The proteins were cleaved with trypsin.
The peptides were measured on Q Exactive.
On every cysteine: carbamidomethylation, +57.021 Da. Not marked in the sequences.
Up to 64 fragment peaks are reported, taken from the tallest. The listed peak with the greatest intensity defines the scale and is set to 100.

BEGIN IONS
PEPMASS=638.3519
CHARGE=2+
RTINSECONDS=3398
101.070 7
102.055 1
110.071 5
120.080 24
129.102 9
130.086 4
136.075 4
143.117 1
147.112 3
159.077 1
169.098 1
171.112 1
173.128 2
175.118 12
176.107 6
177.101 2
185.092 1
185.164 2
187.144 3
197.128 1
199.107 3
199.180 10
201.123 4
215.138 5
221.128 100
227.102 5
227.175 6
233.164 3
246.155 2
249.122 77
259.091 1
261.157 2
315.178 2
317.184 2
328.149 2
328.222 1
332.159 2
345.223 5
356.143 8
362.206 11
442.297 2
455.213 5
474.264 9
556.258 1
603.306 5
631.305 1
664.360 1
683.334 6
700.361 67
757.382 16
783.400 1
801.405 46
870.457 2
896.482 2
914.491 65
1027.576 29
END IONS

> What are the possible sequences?
  TFIITPEEVAR - 99%

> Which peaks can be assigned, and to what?
y1 175.118; y2 246.155; y3 345.223; y4 474.264; y5 603.306; y6 700.361; y7 801.405; y8 914.491; y9 1027.576; b2 249.122; b3 362.206; y6-17 683.334; y7-18 783.400; y8-18 896.482; a2 221.128; int VA-28 143.117; int VA 171.112; int IT-28 187.144; int IT-18 197.128; int TP 199.107; int II-28 199.180; int IT 215.138; int PE 227.102; int II 227.175; int FI-28 233.164; int EE 259.091; int FI 261.157; int TPE 328.149; int IIT 328.222; int PEE 356.143; int PEEV 455.213; imm(E) 102.055; imm(F) 120.080

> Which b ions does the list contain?
b2 and b3.